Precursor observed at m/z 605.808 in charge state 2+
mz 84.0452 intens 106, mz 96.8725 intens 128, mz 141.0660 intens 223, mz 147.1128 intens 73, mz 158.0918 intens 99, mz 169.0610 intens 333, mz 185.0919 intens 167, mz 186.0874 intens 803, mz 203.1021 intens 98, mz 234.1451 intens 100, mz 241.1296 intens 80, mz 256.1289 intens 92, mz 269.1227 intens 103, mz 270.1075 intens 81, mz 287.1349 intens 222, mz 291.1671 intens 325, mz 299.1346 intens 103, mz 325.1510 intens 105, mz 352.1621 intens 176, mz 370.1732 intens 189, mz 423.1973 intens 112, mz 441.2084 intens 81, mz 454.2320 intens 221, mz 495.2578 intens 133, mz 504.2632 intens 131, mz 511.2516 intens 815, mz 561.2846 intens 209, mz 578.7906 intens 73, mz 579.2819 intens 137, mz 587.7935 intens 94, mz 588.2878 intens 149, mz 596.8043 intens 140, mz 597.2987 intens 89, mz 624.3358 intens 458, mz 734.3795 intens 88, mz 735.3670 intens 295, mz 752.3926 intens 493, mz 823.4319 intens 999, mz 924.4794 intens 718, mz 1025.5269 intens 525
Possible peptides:
1. ANTTAQIGYGSK, confident
Modifications: none
Formula: C51H83N15O19
Monoisotopic mass: 1209.5990 Da
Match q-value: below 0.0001
Fragment ions: [(147.1128, "y1"), (234.1451, "y2"), (291.1671, "y3"), (454.2320, "y4"), (511.2516, "y5"), (624.3358, "y6"), (752.3926, "y7"), (823.4319, "y8"), (924.4794, "y9"), (1025.5269, "y10"), (186.0874, "b2"), (287.1349, "b3"), (734.3795, "y7-H2O"), (735.3670, "y7-NH3"), (504.2632, "y10-H2O(2+)"), (561.2846, "y11-H2O(2+)"), (169.0610, "b2-NH3"), (269.1227, "b3-H2O"), (270.1075, "b3-NH3"), (370.1732, "b4-H2O"), (441.2084, "b5-H2O"), (158.0918, "a2"), (596.8043, "precursor-H2O(2+)"), (597.2987, "precursor-NH3(2+)"), (185.0919, "internal-TT-H2O"), (203.1021, "internal-TT"), (84.0452, "Imm-Q-NH3")]

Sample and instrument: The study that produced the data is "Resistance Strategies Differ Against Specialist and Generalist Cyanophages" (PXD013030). Conditions of this sample: organism: Synechococcus; treatment: cyanophage infection. Proteolytic enzyme: trypsin. MS2 spectra: HCD, acquired on Q Exactive.